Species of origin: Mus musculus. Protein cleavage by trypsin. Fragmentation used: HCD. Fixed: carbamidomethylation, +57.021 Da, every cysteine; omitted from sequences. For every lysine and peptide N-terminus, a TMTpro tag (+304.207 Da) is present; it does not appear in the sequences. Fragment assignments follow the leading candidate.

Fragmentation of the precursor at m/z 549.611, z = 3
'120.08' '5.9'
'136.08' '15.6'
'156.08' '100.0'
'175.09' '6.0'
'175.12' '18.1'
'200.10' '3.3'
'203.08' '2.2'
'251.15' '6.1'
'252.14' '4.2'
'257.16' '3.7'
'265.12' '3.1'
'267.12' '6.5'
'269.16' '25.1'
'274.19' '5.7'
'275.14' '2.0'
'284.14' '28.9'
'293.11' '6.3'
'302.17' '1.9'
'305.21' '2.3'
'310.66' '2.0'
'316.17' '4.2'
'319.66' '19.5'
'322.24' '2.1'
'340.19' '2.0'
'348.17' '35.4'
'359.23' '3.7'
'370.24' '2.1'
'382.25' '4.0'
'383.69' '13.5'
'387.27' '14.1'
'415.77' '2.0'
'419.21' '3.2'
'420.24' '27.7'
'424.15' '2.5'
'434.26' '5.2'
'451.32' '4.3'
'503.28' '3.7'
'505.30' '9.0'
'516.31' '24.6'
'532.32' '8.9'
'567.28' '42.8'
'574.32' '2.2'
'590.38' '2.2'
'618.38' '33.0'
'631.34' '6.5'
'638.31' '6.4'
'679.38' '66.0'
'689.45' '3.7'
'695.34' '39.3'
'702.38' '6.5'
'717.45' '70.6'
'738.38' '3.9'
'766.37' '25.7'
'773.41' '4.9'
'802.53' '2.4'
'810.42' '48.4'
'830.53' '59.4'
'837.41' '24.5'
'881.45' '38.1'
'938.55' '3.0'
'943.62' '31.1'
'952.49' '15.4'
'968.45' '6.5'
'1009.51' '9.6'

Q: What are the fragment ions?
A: 136.08 = imm Y, 175.09 = AM-CO internal, 175.12 = y1, 200.10 = AGA internal, 203.08 = AM internal, 257.16 = y2-NH3, 265.12 = YE-CO internal, 274.19 = y2, 293.11 = YE internal, 305.21 = tag ion, 340.19 = y5++, 370.24 = y3-NH3, 387.27 = y3, 420.24 = b1, 424.15 = MYE internal, 503.28 = b2-CH4SO, 516.31 = y4, 567.28 = b2, 574.32 = b3-CH4SO, 631.34 = b4-CH4SO, 638.31 = b3, 679.38 = y5, 695.34 = b4, 702.38 = b5-CH4SO, 738.38 = a5, 766.37 = b5, 773.41 = b6-CH4SO, 810.42 = y6, 837.41 = b6, 881.45 = y7, 952.49 = y8, 968.45 = b7, 1009.51 = y9

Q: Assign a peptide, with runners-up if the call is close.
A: DM(ox)AGAAMYELVR
Match confidence: 99%

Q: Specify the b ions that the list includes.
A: b1, b2, b3, b4, b5, b6 and b7.